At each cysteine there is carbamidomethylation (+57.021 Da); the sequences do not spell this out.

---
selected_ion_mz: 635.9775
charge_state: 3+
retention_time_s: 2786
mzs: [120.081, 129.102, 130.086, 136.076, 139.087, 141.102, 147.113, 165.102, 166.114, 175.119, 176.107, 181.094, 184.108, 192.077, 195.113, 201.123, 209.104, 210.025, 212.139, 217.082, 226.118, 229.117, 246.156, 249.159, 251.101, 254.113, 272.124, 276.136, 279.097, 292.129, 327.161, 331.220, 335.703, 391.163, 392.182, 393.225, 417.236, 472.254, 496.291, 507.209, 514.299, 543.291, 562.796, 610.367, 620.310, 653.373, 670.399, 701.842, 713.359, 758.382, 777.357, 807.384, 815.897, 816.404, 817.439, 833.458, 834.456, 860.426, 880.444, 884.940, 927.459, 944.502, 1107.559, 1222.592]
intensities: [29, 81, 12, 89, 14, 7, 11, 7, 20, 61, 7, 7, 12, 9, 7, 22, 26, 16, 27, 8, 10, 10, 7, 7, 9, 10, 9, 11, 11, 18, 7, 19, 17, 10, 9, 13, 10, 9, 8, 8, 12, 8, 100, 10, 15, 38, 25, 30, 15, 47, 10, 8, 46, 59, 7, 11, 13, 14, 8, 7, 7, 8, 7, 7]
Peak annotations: 175.119 is y1 +R, 331.220 is y2 +R, 166.114 is y2(2+), 670.399 is y5 +PIE, 335.703 is y5(2+), 833.458 is y6 +Y, 417.236 is y6(2+), 562.796 is y8(2+) +YQ, 620.310 is y9(2+) +D, 701.842 is y10(2+) +Y, 758.382 is y11(2+) +L, 815.897 is y12(2+) +D, 276.136 is b2 +M[+15.9949]K, 391.163 is b3 +D, 653.373 is y5-17, 944.502 is y7-17, 472.254 is y7-18(2+), 1107.559 is y8-17, 1222.592 is y9-17, 807.384 is y12-17(2+), 212.139 is b2-64, 201.123 is internal-DL-28, 229.117 is internal-DL, 251.101 is internal-YD-28, 279.097 is internal-YD, 292.129 is internal-YQ, 392.182 is internal-DLY, 496.291 is internal-PIER, 507.209 is internal-DLYD, 136.076 is imm. Y, 816.404 is y12(2+) 13C
Candidate peptides:
* M[+15.9949]KDLYDYQYPIERR - 0.99
Mods: oxidation on M1; Molecular formula: C85H128N22O26S; Precursor error: +0.8 ppm; Explained intensity: 65%; Cleavages seen: 9 of 13; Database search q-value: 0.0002; From protein: Cytoplasmic filament protein A (cfpA, Q73PF7); Position in protein: 508-521; Taxon: Treponema denticola

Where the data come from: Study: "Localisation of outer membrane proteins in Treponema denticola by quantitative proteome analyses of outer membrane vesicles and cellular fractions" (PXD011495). Material from Treponema denticola ATCC 35405 was analysed. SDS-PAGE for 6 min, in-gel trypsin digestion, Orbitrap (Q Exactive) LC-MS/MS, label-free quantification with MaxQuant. Sample details: strain: ATCC 35405. The proteins were cleaved with trypsin. Spectra from Q Exactive.